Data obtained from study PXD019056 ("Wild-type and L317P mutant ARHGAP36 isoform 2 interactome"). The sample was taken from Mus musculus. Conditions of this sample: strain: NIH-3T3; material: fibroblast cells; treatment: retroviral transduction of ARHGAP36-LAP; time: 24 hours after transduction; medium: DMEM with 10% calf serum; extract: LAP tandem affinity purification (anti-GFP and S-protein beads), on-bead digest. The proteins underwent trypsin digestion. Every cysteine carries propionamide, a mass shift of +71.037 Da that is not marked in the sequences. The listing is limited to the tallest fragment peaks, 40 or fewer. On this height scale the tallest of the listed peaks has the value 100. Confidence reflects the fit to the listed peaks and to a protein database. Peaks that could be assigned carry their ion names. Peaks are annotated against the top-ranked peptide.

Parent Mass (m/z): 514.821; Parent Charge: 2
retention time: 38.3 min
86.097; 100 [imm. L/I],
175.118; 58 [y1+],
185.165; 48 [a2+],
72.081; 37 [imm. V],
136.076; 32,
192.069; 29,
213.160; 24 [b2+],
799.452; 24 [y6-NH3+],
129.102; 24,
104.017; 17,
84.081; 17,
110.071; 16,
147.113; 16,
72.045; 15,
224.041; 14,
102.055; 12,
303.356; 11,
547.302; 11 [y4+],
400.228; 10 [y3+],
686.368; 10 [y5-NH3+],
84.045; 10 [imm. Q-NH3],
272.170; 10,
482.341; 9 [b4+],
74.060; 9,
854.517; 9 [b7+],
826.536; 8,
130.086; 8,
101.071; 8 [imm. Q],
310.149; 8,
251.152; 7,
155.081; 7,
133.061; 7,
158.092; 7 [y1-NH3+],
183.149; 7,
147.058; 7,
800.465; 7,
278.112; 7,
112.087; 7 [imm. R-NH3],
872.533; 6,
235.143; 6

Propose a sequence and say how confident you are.
VLLRFPQR [highly likely]

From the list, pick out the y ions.
y1, y3 and y4.

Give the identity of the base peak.
For m/z 86.097, the assignment is imm. L/I: the immonium ion of leucine or isoleucine.

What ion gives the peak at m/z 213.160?
m/z 213.160 is labelled b2+, which refers to the first 2 residues (VL), charge 1+.